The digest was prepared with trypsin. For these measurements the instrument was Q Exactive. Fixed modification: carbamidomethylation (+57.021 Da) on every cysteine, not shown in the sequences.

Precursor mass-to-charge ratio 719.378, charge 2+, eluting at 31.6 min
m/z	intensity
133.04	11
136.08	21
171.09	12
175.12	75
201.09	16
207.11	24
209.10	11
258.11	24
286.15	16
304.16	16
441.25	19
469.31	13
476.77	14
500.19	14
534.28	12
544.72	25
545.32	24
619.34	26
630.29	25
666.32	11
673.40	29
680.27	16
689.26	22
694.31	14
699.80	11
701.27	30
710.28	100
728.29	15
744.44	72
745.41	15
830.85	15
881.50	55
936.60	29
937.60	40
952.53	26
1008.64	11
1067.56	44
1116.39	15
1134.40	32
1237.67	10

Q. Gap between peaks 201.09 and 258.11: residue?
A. A residue mass of 57.02, that of glycine (G), matches the observed gap of 57.02.

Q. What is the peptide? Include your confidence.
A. AEGLDAHAQSVAIR (99%)

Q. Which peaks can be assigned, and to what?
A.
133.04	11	?
136.08	21	?
171.09	12	?
175.12	75	y1
201.09	16	b2
207.11	24	?
209.10	11	int AH
258.11	24	b3
286.15	16	?
304.16	16	?
441.25	19	y8²⁺
469.31	13	?
476.77	14	y9²⁺
500.19	14	?
534.28	12	y10²⁺
544.72	25	?
545.32	24	?
619.34	26	y12²⁺
630.29	25	?
666.32	11	a7
673.40	29	y6
680.27	16	?
689.26	22	?
694.31	14	b7
699.80	11	?
701.27	30	?
710.28	100	?
728.29	15	?
744.44	72	y7
745.41	15	?
830.85	15	?
881.50	55	y8
936.60	29	?
937.60	40	?
952.53	26	y9
1008.64	11	?
1067.56	44	y10
1116.39	15	?
1134.40	32	?
1237.67	10	y12

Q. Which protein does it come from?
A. Histidinol dehydrogenase (hisD, Q57F99), residues 414 to 427.

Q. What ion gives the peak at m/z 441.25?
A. m/z 441.25 = y8²⁺; the last 8 residues (HAQSVAIR), charge 2+.

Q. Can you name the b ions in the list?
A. b2, b3 and b7.

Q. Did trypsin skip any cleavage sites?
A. No missed sites.